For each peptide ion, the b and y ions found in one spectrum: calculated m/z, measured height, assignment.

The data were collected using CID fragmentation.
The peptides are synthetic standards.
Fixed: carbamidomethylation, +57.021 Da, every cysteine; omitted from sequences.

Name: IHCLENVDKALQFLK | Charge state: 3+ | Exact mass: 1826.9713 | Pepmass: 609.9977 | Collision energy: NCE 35
#ProductMz,rel_int,Ion
251.150,198,b2
260.197,70,y2
262.636,12,b4^2+
324.708,23,y5^2+
327.157,12,b5^2+
360.226,35,y6^2+
384.179,12,b6^2+
407.265,221,y3
411.181,116,b3
424.274,58,y7^2+
433.713,58,b7^2+
481.787,500,y8^2+
491.227,23,b8^2+
524.265,140,b4
531.321,81,y9^2+
535.324,314,y4
555.274,151,b9^2+
588.343,407,y10^2+
590.793,1000,b10^2+
647.335,116,b11^2+
648.408,477,y5
653.308,314,b5
709.406,81,y12^2+
711.364,93,b12^2+
719.445,558,y6
767.350,47,b6
784.898,233,b13^2+
789.421,826,y13^2+
841.440,326,b14^2+
847.540,151,y7
857.951,140,y14^2+
866.419,23,b7
962.567,70,y8
981.446,12,b8
1175.678,23,y10
1304.721,12,y11
//

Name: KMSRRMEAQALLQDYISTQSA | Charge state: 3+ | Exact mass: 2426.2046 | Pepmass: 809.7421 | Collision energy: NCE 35
#ProductMz,rel_int,Ion
305.146,20,y3
330.192,10,b5^2+
406.193,20,y4
460.234,30,b7^2+
493.225,60,y5
495.752,10,b8^2+
559.781,60,b9^2+
595.300,70,b10^2+
606.309,60,y6
651.842,200,b11^2+
659.377,40,b5
708.384,240,b12^2+
769.373,80,y7
772.413,160,b13^2+
790.417,40,b6
829.927,230,b14^2+
884.400,20,y8
911.459,320,b15^2+
919.460,30,b7
962.975,20,y17^2+
968.001,1000,b16^2+
990.497,20,b8
1011.517,220,b17^2+
1012.458,70,y9
1041.026,20,y18^2+
1062.040,200,b18^2+
1084.542,30,y19^2+
1118.556,20,b9
1126.070,460,b19^2+
1150.062,90,y20^2+
1169.586,10,b20^2+
//

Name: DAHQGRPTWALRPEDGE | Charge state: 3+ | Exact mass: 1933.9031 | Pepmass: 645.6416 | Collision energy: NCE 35
#ProductMz,rel_int,Ion
324.130,100,b3
333.159,20,b6^2+
432.210,40,b8^2+
452.189,80,b4
525.249,60,b9^2+
536.757,20,y9^2+
546.204,100,y5
560.768,60,b10^2+
587.280,40,y10^2+
617.310,60,b11^2+
635.807,60,y11^2+
665.311,40,b6
695.360,120,b12^2+
702.305,40,y6
713.857,20,y12^2+
742.368,860,y13^2+
743.887,220,b13^2+
806.397,1000,y14^2+
808.408,80,b14^2+
815.389,100,y7
865.922,80,b15^2+
874.927,80,y15^2+
886.427,100,y8
894.432,120,b16^2+
1072.506,20,y9
1270.606,40,y11
//